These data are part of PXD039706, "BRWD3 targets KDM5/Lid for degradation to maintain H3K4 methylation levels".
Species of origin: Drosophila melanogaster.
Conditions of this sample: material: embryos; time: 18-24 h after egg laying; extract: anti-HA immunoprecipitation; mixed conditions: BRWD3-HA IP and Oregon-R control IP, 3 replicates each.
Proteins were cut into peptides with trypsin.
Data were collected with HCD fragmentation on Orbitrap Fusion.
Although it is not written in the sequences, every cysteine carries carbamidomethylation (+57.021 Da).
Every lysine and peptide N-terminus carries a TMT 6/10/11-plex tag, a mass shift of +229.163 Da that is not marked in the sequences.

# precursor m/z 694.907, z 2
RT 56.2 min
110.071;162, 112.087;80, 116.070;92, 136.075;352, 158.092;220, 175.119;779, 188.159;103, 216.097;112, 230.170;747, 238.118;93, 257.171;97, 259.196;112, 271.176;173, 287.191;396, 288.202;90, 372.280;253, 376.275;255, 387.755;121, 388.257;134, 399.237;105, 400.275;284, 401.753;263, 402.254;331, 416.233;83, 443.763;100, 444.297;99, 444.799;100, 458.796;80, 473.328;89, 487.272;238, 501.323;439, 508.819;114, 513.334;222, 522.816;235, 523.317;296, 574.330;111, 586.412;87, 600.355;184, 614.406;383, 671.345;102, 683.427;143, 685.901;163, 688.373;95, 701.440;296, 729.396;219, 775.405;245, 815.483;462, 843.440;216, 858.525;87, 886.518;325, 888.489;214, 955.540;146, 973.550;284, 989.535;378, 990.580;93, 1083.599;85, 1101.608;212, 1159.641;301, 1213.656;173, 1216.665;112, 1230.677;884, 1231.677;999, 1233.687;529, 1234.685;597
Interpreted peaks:
175.12: y(1) +R
288.20: y(2) +I
574.33: y(5) +ASQ
688.37: y(6) +N
775.41: y(7) +S
888.49: y(8) +L
989.54: y(9) +T
287.19: b(1) +G
400.28: b(2) +L
501.32: b(3) +T
614.41: b(4) +L
701.44: b(5) +S
815.48: b(6) +N
886.52: b(7) +A
973.55: b(8) +S
1101.61: b(9) +Q
158.09: y(1)-NH3
271.18: y(2)-NH3
399.24: y(3)-NH3
671.35: y(6)-NH3
683.43: b(5)-H2O
955.54: b(8)-H2O
1083.60: b(9)-H2O
259.20: a(1)
372.28: a(2)
473.33: a(3)
586.41: a(4)
858.53: a(7)
685.90: prec-H2O^2
216.10: internal SQ
112.09: immonium R-NH3
230.17: whole tag
Putative IDs:
#1 GLTLSNASQIR | 99%
Modified residues: only the fixed ones; Theoretical neutral mass: 1387.7986 Da; Bonds covered: 10 of 10; Protein's organism: Drosophila melanogaster